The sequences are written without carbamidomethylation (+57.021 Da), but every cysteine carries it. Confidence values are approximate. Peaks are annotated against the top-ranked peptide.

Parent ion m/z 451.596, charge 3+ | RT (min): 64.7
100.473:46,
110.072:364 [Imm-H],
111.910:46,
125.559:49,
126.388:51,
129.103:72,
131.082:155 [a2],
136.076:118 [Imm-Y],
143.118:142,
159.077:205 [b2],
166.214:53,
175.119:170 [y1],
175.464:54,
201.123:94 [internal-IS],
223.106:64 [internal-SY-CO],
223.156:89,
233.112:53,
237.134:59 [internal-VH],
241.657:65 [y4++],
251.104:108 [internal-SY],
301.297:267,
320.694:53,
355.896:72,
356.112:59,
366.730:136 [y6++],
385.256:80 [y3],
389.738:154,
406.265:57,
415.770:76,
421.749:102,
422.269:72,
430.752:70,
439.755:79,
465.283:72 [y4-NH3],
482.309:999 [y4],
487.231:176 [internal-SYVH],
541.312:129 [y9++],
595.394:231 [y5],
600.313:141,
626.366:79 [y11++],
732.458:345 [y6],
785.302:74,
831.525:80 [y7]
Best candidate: TGISYVHIPPLR - very high
Modified residues: none | Formula: C63H101N17O16 | Theoretical neutral mass: 1351.7612 Da | Cleavages seen: 9 of 11 | Residues whose order the peaks leave open: S4-Y5, P10-L11

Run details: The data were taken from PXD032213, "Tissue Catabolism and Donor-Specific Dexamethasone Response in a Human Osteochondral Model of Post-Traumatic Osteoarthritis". Sample species: Homo sapiens. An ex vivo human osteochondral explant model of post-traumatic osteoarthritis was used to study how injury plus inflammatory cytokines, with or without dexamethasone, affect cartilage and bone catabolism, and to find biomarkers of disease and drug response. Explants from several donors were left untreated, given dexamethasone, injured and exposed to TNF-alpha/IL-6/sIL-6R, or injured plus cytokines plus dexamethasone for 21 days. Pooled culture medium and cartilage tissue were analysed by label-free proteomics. Sample details: material: articular cartilage; clinical group: normal (Collins grade 0-1); treatment: no treatment; time: 21 days culture; medium: low-glucose phenol red-free DMEM. Digestion: trypsin. Precursors were fragmented using HCD; instrument: Q Exactive HF-X.